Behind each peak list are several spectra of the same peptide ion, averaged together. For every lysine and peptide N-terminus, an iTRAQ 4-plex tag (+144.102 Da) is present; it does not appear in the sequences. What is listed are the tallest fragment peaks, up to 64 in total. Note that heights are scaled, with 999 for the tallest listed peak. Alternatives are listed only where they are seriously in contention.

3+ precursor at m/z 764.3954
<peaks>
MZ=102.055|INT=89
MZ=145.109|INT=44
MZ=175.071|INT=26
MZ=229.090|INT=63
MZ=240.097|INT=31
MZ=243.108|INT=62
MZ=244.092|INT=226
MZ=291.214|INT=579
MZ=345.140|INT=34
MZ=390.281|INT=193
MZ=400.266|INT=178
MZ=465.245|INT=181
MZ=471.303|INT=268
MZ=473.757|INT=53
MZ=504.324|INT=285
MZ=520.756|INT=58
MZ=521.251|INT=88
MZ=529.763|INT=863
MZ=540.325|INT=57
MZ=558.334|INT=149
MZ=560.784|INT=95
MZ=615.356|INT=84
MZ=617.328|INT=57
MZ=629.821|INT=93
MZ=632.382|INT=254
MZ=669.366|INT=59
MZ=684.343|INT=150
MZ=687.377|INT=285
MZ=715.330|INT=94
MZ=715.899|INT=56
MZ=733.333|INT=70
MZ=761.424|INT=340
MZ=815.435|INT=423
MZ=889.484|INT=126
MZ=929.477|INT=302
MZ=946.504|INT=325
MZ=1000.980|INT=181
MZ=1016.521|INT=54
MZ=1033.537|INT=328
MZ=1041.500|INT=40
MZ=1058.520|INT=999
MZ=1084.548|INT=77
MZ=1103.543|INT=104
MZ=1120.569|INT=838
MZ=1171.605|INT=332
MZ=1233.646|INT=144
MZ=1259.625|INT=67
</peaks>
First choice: VGVASEQNEISSGQEQNVK
P(correct): 99%
Alternative assignments: none
PTMs: only the fixed ones
Formula: C89[13C]6H159N27[15N]2O36
Monoisotopic mass: 2290.1645 Da
Share of listed intensity explained: 80%
Bond coverage: 16 of 18
Identified fragments:
291.214 → y1
390.281 → y2
504.324 → y3
632.382 → y4
761.424 → y5
889.484 → y6
946.504 → y7
473.757 → y7++
1033.537 → y8
1120.569 → y9
560.784 → y9++
1233.646 → y10
617.328 → y10++
400.266 → b3
471.303 → b4
558.334 → b5
687.377 → b6
815.435 → b7
929.477 → b8
1058.520 → b9
1171.605 → b10
615.356 → y4-NH3
465.245 → y7-NH3++
1103.543 → y9-NH3
540.325 → b5-H2O
669.366 → b6-H2O
1041.500 → b9-NH3
175.071 → int SS
243.108 → int QN
244.092 → int NE
345.140 → int SEQ
102.055 → immonium E
145.109 → tag ion

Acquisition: Source species: Plasmodium falciparum. The data were collected using HCD fragmentation.